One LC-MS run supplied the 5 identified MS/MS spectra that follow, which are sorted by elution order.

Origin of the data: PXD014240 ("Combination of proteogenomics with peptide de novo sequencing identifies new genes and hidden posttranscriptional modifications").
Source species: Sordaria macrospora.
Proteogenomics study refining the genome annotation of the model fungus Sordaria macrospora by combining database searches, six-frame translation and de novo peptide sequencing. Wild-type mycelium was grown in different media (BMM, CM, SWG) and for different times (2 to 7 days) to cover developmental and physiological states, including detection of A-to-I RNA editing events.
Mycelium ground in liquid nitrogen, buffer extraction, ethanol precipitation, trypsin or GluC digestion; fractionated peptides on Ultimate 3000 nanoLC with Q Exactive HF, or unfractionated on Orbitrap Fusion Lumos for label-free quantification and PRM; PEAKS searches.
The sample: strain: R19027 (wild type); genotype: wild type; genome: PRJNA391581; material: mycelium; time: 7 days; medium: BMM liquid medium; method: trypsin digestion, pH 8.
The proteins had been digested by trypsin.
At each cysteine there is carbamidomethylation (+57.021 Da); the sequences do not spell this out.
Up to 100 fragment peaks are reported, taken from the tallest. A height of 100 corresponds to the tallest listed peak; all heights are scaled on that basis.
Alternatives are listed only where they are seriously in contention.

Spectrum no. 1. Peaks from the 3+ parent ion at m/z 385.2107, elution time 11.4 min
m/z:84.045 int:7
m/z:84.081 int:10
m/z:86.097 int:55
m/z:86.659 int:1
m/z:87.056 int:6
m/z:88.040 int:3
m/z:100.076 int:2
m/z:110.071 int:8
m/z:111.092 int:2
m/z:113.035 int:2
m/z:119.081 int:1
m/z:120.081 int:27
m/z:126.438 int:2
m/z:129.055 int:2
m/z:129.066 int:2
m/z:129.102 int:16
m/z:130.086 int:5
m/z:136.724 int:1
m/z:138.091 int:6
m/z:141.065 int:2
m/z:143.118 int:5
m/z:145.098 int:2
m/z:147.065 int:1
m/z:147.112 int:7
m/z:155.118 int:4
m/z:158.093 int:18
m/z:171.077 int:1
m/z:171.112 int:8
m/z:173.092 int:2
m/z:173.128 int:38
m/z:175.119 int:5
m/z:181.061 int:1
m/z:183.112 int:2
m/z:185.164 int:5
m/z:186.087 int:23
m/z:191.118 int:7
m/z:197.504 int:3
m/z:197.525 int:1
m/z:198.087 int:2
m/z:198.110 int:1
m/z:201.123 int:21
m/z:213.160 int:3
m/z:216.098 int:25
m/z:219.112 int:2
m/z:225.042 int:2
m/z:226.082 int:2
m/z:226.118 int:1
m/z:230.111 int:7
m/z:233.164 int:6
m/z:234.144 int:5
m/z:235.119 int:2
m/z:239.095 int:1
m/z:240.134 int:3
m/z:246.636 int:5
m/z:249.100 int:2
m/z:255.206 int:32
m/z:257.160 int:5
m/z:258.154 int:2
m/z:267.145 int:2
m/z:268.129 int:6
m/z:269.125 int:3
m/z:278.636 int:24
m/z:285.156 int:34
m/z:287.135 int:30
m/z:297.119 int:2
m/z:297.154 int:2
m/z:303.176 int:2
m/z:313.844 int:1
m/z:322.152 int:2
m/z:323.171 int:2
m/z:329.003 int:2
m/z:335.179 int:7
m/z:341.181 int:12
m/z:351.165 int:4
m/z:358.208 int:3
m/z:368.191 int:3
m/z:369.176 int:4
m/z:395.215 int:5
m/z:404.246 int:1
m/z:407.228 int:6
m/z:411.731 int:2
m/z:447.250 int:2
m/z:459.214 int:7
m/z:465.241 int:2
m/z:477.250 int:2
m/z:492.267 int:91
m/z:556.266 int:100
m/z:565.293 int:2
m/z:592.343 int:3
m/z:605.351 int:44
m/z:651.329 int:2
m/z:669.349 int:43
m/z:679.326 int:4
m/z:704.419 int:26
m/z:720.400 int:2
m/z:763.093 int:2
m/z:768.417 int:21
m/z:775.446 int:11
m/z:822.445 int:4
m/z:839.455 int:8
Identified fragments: [(175.119, "y1 +R"), (322.152, "y2 +M[Oxidation]"), (459.214, "y3 +H"), (230.111, "y3++"), (556.266, "y4 +P"), (278.636, "y4++"), (669.349, "y5 +L"), (335.179, "y5++"), (768.417, "y6 +V"), (839.455, "y7 +A"), (477.250, "y8++ +N"), (201.123, "b2 +VT"), (158.093, "y1-NH3"), (258.154, "y2-CH4SO"), (395.215, "y3-CH4SO"), (198.110, "y3-CH4SO++"), (492.267, "y4-CH4SO"), (246.636, "y4-CH4SO++"), (605.351, "y5-CH4SO"), (704.419, "y6-CH4SO"), (183.112, "b2-H2O"), (297.154, "b3-H2O"), (368.191, "b4-H2O"), (369.176, "b4-NH3"), (173.128, "a2"), (269.125, "int TNA-H2O"), (285.156, "int NAV"), (287.135, "int TNA"), (86.097, "immonium L/I"), (87.056, "immonium N"), (110.071, "immonium H")]
Plausible peptides:
1. VTNAVLPHM[Oxidation]R	99%
Modifications: oxidation on M9 | Calculated monoisotopic mass: 1152.6074 Da | Protein match: NAD(P)-binding protein (SMACR_08709, A0A8S8ZPM6) | Species: Sordaria macrospora

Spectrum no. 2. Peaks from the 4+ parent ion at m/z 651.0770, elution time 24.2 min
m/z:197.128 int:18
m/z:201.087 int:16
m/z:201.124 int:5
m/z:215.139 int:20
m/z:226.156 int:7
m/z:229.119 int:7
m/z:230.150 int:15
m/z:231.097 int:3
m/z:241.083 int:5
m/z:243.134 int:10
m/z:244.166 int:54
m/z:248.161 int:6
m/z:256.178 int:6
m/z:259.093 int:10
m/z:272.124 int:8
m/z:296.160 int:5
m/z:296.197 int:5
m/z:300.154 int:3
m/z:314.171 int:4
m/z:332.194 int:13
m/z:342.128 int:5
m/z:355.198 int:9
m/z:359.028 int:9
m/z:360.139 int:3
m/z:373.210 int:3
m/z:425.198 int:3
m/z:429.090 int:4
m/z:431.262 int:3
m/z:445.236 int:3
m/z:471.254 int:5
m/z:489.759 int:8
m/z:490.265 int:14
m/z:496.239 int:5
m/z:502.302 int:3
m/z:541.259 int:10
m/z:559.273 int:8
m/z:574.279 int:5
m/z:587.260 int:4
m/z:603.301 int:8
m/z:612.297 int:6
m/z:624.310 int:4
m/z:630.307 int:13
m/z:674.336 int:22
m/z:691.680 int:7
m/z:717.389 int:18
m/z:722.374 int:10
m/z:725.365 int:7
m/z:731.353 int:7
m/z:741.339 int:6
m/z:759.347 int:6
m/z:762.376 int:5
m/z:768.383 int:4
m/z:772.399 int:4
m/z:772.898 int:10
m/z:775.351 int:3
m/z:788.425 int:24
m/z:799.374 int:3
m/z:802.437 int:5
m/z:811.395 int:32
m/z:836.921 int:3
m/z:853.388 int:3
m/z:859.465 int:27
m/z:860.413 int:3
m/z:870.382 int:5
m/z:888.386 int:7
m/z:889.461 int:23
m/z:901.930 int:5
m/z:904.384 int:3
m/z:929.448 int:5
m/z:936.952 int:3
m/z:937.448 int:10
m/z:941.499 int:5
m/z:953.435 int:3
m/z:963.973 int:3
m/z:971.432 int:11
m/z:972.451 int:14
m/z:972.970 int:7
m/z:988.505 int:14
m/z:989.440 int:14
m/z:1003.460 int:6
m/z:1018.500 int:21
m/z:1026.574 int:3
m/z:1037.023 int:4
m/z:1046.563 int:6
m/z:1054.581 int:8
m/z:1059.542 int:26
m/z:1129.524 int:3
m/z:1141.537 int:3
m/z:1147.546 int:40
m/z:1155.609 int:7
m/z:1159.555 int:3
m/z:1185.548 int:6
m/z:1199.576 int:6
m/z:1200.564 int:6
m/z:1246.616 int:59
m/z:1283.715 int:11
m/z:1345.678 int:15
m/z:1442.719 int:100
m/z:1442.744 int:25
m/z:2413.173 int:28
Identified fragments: [(244.166, "y2 +PK"), (373.210, "y3 +E"), (603.301, "y5 +TE"), (674.336, "y6 +A"), (802.437, "y7 +K"), (889.461, "y8 +S"), (445.236, "y8++"), (1018.500, "y9 +E"), (1147.546, "y10 +E"), (574.279, "y10++"), (1246.616, "y11 +V"), (1345.678, "y12 +V"), (1442.744, "y13 +P"), (772.399, "y14++ +T"), (836.921, "y15++ +E"), (936.952, "y17++ +AE"), (300.154, "b3 +AVE"), (929.448, "b9"), (1159.555, "b11 +ET"), (226.156, "y2-H2O"), (355.198, "y3-H2O"), (1129.524, "y10-H2O"), (963.973, "y18-NH3++"), (2413.173, "y22-H2O"), (1141.537, "b11-H2O"), (272.124, "int AAE"), (296.197, "int PVV"), (342.128, "int EET-H2O"), (360.139, "int EET")]
Plausible peptides:
1. AVEETKAAEETPVVEESKATEEPK	98%
Modifications: none | Calculated monoisotopic mass: 2600.2705 Da | Protein match: Uncharacterized protein (SMACR_03978, A0A8S9A0S3) | Species: Sordaria macrospora
Likely co-fragmented peptide: ELAEAASQAVGQK, 2+, precursor 651.34. Ions: b2 243.134, b3 314.171, y3 332.194, y4 431.262, y5 502.302, y7 717.389, y8 788.425, y9 859.465, y10 988.505, y11 1059.542

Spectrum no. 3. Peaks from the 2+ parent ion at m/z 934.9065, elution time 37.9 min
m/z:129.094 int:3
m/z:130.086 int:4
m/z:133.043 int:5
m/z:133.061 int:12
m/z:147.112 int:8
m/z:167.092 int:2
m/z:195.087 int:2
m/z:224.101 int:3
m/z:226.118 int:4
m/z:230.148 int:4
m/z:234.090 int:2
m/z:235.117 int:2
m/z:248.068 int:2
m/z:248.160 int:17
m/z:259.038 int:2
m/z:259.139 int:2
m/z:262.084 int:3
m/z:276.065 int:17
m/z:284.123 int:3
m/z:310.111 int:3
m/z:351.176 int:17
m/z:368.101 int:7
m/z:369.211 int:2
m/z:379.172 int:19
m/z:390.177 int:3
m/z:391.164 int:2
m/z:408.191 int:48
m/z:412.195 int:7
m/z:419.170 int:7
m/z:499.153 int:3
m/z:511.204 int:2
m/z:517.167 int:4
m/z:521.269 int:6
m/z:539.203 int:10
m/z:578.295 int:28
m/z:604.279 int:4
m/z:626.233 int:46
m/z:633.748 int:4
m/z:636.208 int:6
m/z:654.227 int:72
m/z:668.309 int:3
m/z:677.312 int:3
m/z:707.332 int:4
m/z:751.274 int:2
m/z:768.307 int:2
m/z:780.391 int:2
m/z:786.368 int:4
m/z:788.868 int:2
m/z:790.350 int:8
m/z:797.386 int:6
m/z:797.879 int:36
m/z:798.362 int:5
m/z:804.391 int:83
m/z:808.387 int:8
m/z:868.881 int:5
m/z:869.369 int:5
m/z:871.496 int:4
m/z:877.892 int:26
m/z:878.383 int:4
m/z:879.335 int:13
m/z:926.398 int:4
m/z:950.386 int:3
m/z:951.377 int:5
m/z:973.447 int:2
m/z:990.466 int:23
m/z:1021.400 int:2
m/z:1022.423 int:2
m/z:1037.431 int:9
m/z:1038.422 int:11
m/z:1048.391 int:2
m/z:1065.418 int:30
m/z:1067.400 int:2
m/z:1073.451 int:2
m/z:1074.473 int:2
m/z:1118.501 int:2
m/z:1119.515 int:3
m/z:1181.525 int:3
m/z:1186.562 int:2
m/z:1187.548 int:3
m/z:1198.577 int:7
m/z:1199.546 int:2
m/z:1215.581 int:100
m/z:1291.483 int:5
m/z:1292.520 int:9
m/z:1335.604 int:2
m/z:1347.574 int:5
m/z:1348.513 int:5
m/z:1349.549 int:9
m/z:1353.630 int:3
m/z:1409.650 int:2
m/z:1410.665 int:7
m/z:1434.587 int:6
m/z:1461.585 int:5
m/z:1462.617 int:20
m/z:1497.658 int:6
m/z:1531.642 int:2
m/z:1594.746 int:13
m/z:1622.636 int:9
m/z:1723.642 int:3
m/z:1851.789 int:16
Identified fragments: [(147.112, "y1 +K"), (248.160, "y2 +T"), (408.191, "y3 +C"), (521.269, "y4 +I"), (578.295, "y5 +G"), (707.332, "y6 +E"), (804.391, "y7 +P"), (990.466, "y8 +W"), (1215.581, "y10 +PQ"), (1409.650, "y12 +GH"), (797.386, "y14++ +PS"), (276.065, "b2 +DC"), (517.167, "b5 +PSG"), (654.227, "b6 +H"), (751.274, "b7 +P"), (879.335, "b8 +Q"), (1065.418, "b9 +W"), (1348.513, "b12 +PEG"), (130.086, "y1-NH3"), (230.148, "y2-H2O"), (390.177, "y3-H2O"), (391.164, "y3-NH3"), (786.368, "y7-H2O"), (973.447, "y8-NH3"), (1335.604, "y11-NH3"), (668.309, "y11-NH3++"), (788.868, "y14-NH3++"), (868.881, "y15-NH3++"), (499.153, "b5-H2O"), (636.208, "b6-H2O"), (1048.391, "b9-NH3"), (248.068, "a2"), (626.233, "a6"), (926.398, "precursor-NH3++"), (167.092, "int GH-CO"), (195.087, "int GH"), (226.118, "int PQ"), (234.090, "int CT-CO"), (235.117, "int HP"), (262.084, "int CT"), (284.123, "int PEG"), (379.172, "int PSGH"), (412.195, "int PQW"), (604.279, "int PSGHPQ"), (133.043, "immonium C(cam)")]
Plausible peptides:
1. DCPSGHPQWPEGICTK	99%
Modifications: only the fixed ones | Calculated monoisotopic mass: 1867.7982 Da | Protein match: Nuclear protein localization protein 4 (SMACR_04337, A0A8S9A514) | Species: Sordaria macrospora

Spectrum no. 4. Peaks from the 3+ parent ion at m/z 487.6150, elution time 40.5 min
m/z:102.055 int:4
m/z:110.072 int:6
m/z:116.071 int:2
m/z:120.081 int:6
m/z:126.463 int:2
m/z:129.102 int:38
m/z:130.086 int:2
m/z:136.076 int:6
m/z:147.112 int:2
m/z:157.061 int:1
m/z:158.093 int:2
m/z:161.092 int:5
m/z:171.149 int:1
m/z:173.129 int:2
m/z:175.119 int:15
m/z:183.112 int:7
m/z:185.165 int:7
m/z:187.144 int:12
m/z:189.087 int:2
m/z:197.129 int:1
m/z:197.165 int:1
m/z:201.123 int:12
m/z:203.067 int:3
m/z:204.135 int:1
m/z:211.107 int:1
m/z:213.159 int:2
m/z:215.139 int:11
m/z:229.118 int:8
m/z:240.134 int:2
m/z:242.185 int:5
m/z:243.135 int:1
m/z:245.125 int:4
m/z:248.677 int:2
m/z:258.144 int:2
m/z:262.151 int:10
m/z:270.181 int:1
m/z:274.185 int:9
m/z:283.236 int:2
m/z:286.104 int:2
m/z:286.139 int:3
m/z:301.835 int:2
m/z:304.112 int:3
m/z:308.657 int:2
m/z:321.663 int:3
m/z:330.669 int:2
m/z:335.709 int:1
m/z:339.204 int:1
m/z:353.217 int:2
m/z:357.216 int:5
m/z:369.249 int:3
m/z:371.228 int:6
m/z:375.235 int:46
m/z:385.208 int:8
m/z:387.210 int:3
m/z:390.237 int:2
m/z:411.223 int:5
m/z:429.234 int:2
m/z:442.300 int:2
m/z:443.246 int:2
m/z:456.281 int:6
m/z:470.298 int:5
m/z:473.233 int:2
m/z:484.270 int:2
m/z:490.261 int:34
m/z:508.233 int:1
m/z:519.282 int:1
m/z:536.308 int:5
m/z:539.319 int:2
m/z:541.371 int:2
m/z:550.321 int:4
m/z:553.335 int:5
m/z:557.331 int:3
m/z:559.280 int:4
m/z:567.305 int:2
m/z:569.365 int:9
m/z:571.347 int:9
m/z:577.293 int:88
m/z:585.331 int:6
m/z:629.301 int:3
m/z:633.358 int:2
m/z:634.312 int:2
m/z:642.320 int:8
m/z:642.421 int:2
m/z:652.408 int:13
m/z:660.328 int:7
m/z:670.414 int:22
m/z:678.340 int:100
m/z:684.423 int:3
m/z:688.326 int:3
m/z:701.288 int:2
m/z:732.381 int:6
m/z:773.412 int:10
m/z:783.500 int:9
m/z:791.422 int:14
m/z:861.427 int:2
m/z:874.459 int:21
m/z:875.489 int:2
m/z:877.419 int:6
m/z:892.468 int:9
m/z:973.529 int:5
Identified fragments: [(175.119, "y1 +R"), (262.151, "y2 +S"), (375.235, "y3 +L"), (490.261, "y4 +D"), (577.293, "y5 +S"), (678.340, "y6 +T"), (791.422, "y7 +L"), (892.468, "y8 +T"), (242.185, "b2 +IK"), (371.228, "b3 +E"), (470.298, "b4 +V"), (569.365, "b5 +V"), (670.414, "b6 +T"), (335.709, "b6++"), (783.500, "b7 +L"), (158.093, "y1-NH3"), (245.125, "y2-NH3"), (473.233, "y4-NH3"), (559.280, "y5-H2O"), (660.328, "y6-H2O"), (330.669, "y6-H2O++"), (773.412, "y7-H2O"), (387.210, "y7-H2O++"), (874.459, "y8-H2O"), (973.529, "y9-H2O"), (353.217, "b3-H2O"), (652.408, "b6-H2O"), (442.300, "a4"), (541.371, "a5"), (642.421, "a6"), (161.092, "int TS-CO"), (173.129, "int VT-CO"), (183.112, "int VT-H2O"), (187.144, "int TL-CO"), (189.087, "int TS"), (197.129, "int TL-H2O"), (201.123, "int VT"), (203.067, "int SD"), (211.107, "int EV-H2O"), (215.139, "int TL"), (229.118, "int EV"), (240.134, "int KE-H2O"), (258.144, "int KE"), (286.104, "int TSD-H2O"), (304.112, "int TSD"), (339.204, "int KEV-H2O"), (357.216, "int KEV"), (429.234, "int EVVT"), (456.281, "int KEVV"), (102.055, "immonium E")]
Plausible peptides:
1. IKEVVTLTSDLSR	99%
Modifications: none | Calculated monoisotopic mass: 1459.8246 Da | Protein match: Uncharacterized protein (SMACR_01267, A0A8S9A063) | Species: Sordaria macrospora

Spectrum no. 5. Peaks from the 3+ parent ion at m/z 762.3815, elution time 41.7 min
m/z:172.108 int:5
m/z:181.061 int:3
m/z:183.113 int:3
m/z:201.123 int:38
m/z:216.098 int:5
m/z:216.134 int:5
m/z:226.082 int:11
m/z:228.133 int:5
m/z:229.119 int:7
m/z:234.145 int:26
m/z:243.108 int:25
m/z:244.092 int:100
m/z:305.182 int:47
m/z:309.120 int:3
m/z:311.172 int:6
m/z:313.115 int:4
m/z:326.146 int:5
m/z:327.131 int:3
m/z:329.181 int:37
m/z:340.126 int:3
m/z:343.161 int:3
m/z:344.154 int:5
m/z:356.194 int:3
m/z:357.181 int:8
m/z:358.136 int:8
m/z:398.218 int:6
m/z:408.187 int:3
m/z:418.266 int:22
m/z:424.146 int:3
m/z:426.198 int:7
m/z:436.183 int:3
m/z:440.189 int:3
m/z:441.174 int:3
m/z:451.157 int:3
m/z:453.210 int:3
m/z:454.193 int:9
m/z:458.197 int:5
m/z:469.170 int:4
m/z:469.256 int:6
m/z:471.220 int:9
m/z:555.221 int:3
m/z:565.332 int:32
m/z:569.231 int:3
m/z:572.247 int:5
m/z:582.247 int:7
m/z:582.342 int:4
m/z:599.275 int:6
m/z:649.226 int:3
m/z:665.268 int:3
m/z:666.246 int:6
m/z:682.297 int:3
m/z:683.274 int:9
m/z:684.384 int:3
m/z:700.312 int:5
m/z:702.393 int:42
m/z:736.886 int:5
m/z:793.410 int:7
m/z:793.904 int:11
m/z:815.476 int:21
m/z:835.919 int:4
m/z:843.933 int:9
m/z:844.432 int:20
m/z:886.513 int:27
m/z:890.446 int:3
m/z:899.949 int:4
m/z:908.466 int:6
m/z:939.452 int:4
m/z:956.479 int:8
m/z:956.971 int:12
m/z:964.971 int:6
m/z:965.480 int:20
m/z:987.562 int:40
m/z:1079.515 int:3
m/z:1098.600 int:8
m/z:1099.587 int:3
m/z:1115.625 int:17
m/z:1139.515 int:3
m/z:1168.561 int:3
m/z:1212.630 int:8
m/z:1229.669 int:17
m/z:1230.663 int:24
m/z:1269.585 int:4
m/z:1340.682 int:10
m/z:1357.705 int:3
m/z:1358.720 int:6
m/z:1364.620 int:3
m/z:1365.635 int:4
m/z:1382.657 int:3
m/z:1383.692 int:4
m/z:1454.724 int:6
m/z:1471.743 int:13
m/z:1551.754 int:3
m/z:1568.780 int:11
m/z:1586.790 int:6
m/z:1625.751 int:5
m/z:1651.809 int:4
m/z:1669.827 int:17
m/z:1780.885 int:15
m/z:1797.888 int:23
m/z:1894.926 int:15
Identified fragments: [(234.145, "y2 +SK"), (305.182, "y3 +A"), (418.266, "y4 +I"), (565.332, "y5 +F"), (702.393, "y6 +H"), (815.476, "y7 +L"), (886.513, "y8 +A"), (987.562, "y9 +T"), (1115.625, "y10 +Q"), (1229.669, "y11 +N"), (1357.705, "y12 +Q"), (1471.743, "y13 +N"), (793.410, "y14++ +N"), (843.933, "y15++ +T"), (964.971, "y17++ +NQ"), (244.092, "b3 +GAD"), (357.181, "b4 +I"), (471.220, "b5 +N"), (599.275, "b6 +Q"), (216.134, "y2-H2O"), (201.123, "y4-NH3++"), (684.384, "y6-H2O"), (1098.600, "y10-NH3"), (1212.630, "y11-NH3"), (1340.682, "y12-NH3"), (1454.724, "y13-NH3"), (1568.780, "y14-NH3"), (1669.827, "y15-NH3"), (1797.888, "y16-NH3"), (956.479, "y17-NH3++"), (226.082, "b3-H2O"), (453.210, "b5-H2O"), (454.193, "b5-NH3"), (582.247, "b6-NH3"), (216.098, "a3"), (329.181, "a4"), (228.133, "int IN"), (229.119, "int DI"), (243.108, "int NQ"), (326.146, "int NQT-H2O"), (343.161, "int DIN"), (344.154, "int NQT"), (356.194, "int INQ"), (398.218, "int LHF"), (458.197, "int NQTN"), (469.256, "int ALHF"), (1230.663, "y11 M+1")]
Plausible peptides:
1. GADINQTNNQNQTALHFIASK	99%
Modifications: none | Calculated monoisotopic mass: 2284.1196 Da | Protein match: Uncharacterized protein (SMACR_00483, A0A8S8ZWY2) | Species: Sordaria macrospora